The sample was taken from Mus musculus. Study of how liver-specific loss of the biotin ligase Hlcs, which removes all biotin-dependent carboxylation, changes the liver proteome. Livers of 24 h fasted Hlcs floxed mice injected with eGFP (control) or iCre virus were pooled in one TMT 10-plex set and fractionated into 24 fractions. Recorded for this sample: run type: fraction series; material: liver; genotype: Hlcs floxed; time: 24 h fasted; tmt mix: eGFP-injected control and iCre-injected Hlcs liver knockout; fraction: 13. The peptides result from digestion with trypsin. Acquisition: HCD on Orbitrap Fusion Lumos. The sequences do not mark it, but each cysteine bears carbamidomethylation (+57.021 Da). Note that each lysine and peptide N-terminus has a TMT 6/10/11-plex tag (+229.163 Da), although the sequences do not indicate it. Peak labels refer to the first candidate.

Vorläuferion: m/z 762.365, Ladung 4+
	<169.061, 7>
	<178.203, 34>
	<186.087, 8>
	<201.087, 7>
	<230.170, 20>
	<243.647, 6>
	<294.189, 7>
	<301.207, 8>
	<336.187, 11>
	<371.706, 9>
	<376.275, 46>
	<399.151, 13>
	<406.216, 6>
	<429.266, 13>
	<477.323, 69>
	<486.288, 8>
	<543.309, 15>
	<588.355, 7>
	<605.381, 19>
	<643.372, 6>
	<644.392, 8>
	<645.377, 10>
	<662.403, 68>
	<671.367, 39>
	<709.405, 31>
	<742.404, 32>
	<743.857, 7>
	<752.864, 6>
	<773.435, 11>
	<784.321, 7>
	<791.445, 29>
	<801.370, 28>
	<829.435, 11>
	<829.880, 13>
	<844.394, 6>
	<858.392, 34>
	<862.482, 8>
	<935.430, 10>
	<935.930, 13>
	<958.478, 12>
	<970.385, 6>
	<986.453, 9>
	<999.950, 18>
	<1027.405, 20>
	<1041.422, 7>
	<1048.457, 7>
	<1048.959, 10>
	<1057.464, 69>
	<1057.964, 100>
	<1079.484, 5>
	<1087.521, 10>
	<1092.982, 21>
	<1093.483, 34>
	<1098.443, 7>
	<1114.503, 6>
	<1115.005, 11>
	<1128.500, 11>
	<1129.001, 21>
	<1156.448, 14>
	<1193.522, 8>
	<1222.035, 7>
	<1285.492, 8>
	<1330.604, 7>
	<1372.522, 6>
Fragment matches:
b20++ iso1: 1057.964
y2: 477.323
b20++: 1057.464
y4: 662.403
y1: 376.275
b5: 671.367
b21++ iso1: 1093.483
b16++: 858.392
b6: 742.404
y5: 791.445
b14++: 801.370
b21++: 1092.982
b22++ iso1: 1129.001
tag ion: 230.170
y3: 605.381
b19++: 999.950
b4: 543.309
internal PGED: 399.151
b18++ iso1: 935.930
b15++: 829.880
b2: 429.266
b8: 958.478
b7: 829.435
b22++: 1128.500
y5-H2O: 773.435
y4-NH3: 645.377
b20-NH3++: 1048.959
b9: 1087.521
b18++: 935.430
b3: 486.288
y4-H2O: 644.392
b1: 301.207
internal QG: 186.087
y6: 862.482
b13++: 743.857
y3-H2O++: 294.189
b20-H2O++: 1048.457
b12: 1330.604
y3-NH3: 588.355
internal AE: 201.087
a5: 643.372
Leading candidate: AQGGQASEEGADRN(deam)GGPGEDAAEGQTK - 0.99
Mods: deamidation on N14
Matched intensity: 79%
Bond coverage: 23 of 26
From protein: Cell growth-regulating nucleolar protein (Lyar, Q08288)
Residues: 247-273
Neutral mass: 3045.431 Da
Order not fixed by the main ion series: G10-D12, P17-G18